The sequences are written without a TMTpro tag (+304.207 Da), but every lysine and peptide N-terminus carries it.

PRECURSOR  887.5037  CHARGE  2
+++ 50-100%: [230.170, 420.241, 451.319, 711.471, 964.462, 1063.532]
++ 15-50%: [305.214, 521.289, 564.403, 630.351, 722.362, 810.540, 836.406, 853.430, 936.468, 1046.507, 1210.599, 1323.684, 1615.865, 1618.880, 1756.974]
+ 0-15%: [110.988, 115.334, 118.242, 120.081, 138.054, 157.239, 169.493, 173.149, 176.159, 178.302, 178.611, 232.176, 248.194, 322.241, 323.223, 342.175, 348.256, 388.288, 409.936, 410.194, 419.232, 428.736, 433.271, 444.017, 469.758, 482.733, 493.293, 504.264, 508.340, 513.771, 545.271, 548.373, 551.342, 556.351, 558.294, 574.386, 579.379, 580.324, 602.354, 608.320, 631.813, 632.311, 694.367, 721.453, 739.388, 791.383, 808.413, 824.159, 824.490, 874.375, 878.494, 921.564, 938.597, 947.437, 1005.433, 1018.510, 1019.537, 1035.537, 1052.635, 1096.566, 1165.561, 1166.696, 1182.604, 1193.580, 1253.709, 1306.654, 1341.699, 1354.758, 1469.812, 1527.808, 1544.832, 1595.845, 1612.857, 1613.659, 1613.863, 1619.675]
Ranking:
1. DTSNNQVFLK, 99%
PTMs: only the fixed ones
Elemental formula: C66[13C]14H130N16[15N]4O24
Precursor mass error: +0.6 ppm
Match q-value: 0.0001
Neutral mass: 1772.993 Da
Residues the ladder does not order: none
Fragment ions: 120.08: Imm-F | 305.21: intact tag | 342.18: internal NQV | 420.24: b1 | 451.32: y1 | 493.29: a2 | 521.29: b2 | 564.40: y2 | 580.32: a3 | 608.32: b3 | 694.37: a4 | 711.47: y3 | 722.36: b4 | 808.41: a5 | 810.54: y4 | 836.41: b5 | 878.49: precursor-H2O++ | 921.56: y5-NH3 | 936.47: a6 | 938.60: y5 | 947.44: b6-NH3 | 964.46: b6 | 1035.54: a7 | 1046.51: b7-NH3 | 1052.64: y6 | 1063.53: b7 | 1182.60: a8 | 1193.58: b8-NH3 | 1210.60: b8 | 1253.71: y8 | 1306.65: b9-NH3 | 1323.68: b9 | 1354.76: y9

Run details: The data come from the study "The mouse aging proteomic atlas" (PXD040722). Organism: Mus musculus. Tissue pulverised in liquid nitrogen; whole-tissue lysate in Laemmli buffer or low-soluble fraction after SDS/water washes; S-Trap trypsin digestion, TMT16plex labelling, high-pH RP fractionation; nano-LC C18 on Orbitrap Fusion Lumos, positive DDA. Experimental condition: strain: C57BL/6J; genotype: wild type; mixed in run: ages 6, 15, 24 and 30 months. Digestion was done with trypsin. The data come from Orbitrap Fusion Lumos.